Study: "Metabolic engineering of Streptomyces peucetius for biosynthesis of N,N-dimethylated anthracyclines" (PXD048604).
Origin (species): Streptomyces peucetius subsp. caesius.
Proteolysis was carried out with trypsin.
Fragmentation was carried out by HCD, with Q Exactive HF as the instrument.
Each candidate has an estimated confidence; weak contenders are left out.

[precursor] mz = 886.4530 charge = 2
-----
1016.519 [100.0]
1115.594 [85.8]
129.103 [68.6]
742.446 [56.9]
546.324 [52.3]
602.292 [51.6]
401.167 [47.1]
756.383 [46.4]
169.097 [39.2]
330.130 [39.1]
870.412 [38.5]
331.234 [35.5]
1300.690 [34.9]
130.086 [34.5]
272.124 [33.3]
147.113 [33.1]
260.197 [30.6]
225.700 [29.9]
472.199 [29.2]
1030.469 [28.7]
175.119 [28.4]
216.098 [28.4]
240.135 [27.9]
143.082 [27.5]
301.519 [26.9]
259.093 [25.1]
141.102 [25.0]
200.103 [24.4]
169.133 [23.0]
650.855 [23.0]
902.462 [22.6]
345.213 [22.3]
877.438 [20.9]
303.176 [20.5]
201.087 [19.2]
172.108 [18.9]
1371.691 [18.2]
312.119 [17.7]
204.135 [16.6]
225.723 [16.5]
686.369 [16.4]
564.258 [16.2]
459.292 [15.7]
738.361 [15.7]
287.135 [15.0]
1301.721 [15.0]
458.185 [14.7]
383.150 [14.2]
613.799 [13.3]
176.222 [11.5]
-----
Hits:
1) AAEEAK(cam)VNC(cam)PVSQALK, 90%
PTMs: carbamidomethylation on K6 and carbamidomethylation on C9; Explained intensity: 71%; Protein match: OsmC family protein (OGH68_29345, A0ABY6IDU7); Protein positions: 116-131; Taxon: Streptomyces peucetius
What each peak is: 129.103 = y1-H2O | 130.086 = y1-NH3 | 143.082 = b2 | 147.113 = y1 | 172.108 = int(QA-CO) | 200.103 = int(QA) | 201.087 = int(AE) | 216.098 = int(SQ) | 259.093 = int(EE) | 260.197 = y2 | 272.124 = b3 | 287.135 = int(SQA) | 312.119 = int(AEE-H2O) | 330.130 = int(AEE) | 331.234 = y3 | 383.150 = b4-H2O | 401.167 = b4 | 459.292 = y4 | 472.199 = b5 | 546.324 = y5 | 564.258 = b10²⁺ | 613.799 = b11²⁺ | 650.855 = y11²⁺ | 686.369 = y12²⁺ | 742.446 = y7 | 756.383 = b7 | 877.438 = precursor-H2O²⁺ | 902.462 = y8 | 1016.519 = y9 | 1030.469 = b9 | 1115.594 = y10 | 1300.690 = y11